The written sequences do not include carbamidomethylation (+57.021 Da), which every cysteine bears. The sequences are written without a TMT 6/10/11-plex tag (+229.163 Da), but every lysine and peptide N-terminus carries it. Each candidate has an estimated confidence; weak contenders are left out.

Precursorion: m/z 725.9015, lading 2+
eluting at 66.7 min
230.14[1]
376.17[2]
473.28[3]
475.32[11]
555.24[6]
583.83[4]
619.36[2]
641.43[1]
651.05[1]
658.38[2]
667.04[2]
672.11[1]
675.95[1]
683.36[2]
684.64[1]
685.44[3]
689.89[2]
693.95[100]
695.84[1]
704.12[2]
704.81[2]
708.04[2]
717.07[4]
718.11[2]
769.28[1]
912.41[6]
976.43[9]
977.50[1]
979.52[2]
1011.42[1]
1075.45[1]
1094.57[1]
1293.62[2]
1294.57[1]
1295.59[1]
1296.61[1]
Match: EM[Oxidation]NLQDVK
Confidence: very likely, 90%
Next best: nothing close
Molecular formula: C56[13C]8H109N13[15N]2O20S
Monoisotopic mass: 1449.7903 Da
Bond coverage: 2 of 7
From protein: Exocyst complex component 4 (Exoc4, O35382)
Precursor neutral mass: 1449.788 Da
Matched peaks: 473.28 (y6^2) | 475.32 (y2) | 717.07 (parent-H2O^2) | 976.43 (b6) | 977.50 (b6 iso1)

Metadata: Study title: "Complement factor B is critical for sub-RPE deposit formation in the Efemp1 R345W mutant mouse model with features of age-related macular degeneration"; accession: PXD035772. Taxonomy: Mus musculus. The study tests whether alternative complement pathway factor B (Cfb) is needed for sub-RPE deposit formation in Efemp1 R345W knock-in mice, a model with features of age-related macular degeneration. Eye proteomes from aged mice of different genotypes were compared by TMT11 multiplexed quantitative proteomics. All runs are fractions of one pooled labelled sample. Protease: trypsin. Instrument: Orbitrap Fusion Lumos (fragmentation by CID). The fragment scans are low resolution (about ±0.5 m/z).